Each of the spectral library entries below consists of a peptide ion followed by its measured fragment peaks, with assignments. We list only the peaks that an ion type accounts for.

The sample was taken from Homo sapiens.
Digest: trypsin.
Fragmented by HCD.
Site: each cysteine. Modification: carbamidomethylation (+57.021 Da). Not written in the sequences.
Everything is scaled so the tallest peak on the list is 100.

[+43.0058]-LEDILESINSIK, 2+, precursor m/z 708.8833
<peak mz="129.102" i="87"/> [a1] <peak mz="130.087" i="8"/> [y1-NH3] <peak mz="147.113" i="22"/> [y1] <peak mz="157.098" i="92"/> [b1] <peak mz="201.123" i="20"/> [int(SI)] <peak mz="202.083" i="10"/> [int(NS)] <peak mz="215.140" i="18"/> [int(LE-CO)] <peak mz="243.134" i="25"/> [int(LE)]
<peak mz="245.077" i="29"/> [int(ED)] <peak mz="260.198" i="8"/> [y2] <peak mz="286.140" i="27"/> [b2] <peak mz="297.157" i="8"/> [int(SIN-H2O)] <peak mz="312.156" i="13"/> [int(LES-H2O)] <peak mz="315.168" i="14"/> [int(SIN)] <peak mz="330.166" i="23"/> [int(LES)] <peak mz="347.230" i="18"/> [y3]
<peak mz="358.161" i="95"/> [int(EDI)] <peak mz="401.167" i="100"/> [b3] <peak mz="402.202" i="9"/> [int(SINS)] <peak mz="443.248" i="15"/> [int(ILES)] <peak mz="444.245" i="13"/> [y4-NH3] <peak mz="461.272" i="37"/> [y4] <peak mz="486.257" i="16"/> [a4] <peak mz="514.252" i="24"/> [b4]
<peak mz="574.357" i="16"/> [y5] <peak mz="661.388" i="52"/> [y6] <peak mz="772.427" i="12"/> [y7-H2O] <peak mz="790.432" i="61"/> [y7] <peak mz="903.516" i="70"/> [y8] <peak mz="1016.601" i="15"/> [y9] <peak mz="1131.626" i="19"/> [y10]
Estimated probability: 99%

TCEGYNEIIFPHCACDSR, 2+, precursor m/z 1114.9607
<peak mz="136.076" i="5"/> [immonium Y] <peak mz="175.119" i="10"/> [y1] <peak mz="262.086" i="8"/> [b2] <peak mz="262.151" i="37"/> [y2] <peak mz="391.127" i="5"/> [b3] <peak mz="448.149" i="7"/> [b4] <peak mz="583.219" i="8"/> [a5] <peak mz="593.210" i="5"/> [b5-H2O]
<peak mz="608.245" i="8"/> [y5] <peak mz="611.212" i="5"/> [b5] <peak mz="708.227" i="5"/> [b6-NH3] <peak mz="725.256" i="5"/> [b6] <peak mz="768.273" i="13"/> [y6] <peak mz="836.285" i="8"/> [b7-H2O] <peak mz="837.272" i="7"/> [b7-NH3] <peak mz="854.291" i="12"/> [b7]
<peak mz="905.336" i="7"/> [y7] <peak mz="950.358" i="6"/> [b8-NH3] <peak mz="967.374" i="10"/> [b8] <peak mz="1002.388" i="100"/> [y8] <peak mz="1063.450" i="8"/> [b9-NH3] <peak mz="1080.461" i="5"/> [b9] <peak mz="1106.460" i="7"/> [parent-NH3 2+] <peak mz="1149.450" i="55"/> [y9]
<peak mz="1262.537" i="30"/> [y10] <peak mz="1375.627" i="14"/> [y11] <peak mz="1618.690" i="6"/> [y13]
Estimated probability: 99%

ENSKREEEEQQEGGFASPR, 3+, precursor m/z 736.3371
<peak mz="101.071" i="10"/> [immonium Q] <peak mz="102.055" i="13"/> [a1] <peak mz="175.118" i="10"/> [y1] <peak mz="272.172" i="15"/> [y2] <peak mz="359.204" i="20"/> [y3] <peak mz="430.239" i="20"/> [y4] <peak mz="465.723" i="18"/> [y9-H2O 2+] <peak mz="566.246" i="12"/> [b9 2+]
<peak mz="621.267" i="15"/> [b10-H2O 2+] <peak mz="630.282" i="16"/> [b10 2+] <peak mz="634.329" i="25"/> [y6] <peak mz="685.293" i="12"/> [b11-H2O 2+] <peak mz="685.794" i="13"/> [b11-NH3 2+] <peak mz="691.353" i="100"/> [y7] <peak mz="694.304" i="19"/> [b11 2+] <peak mz="730.327" i="16"/> [parent-H2O 3+]
<peak mz="730.665" i="51"/> [parent-NH3 3+] <peak mz="758.823" i="13"/> [b12 2+] <peak mz="820.395" i="72"/> [y8] <peak mz="948.452" i="32"/> [y9] <peak mz="982.448" i="11"/> [y17 2+] <peak mz="1002.437" i="11"/> [b8] <peak mz="1131.509" i="16"/> [b9]
Estimated probability: 99%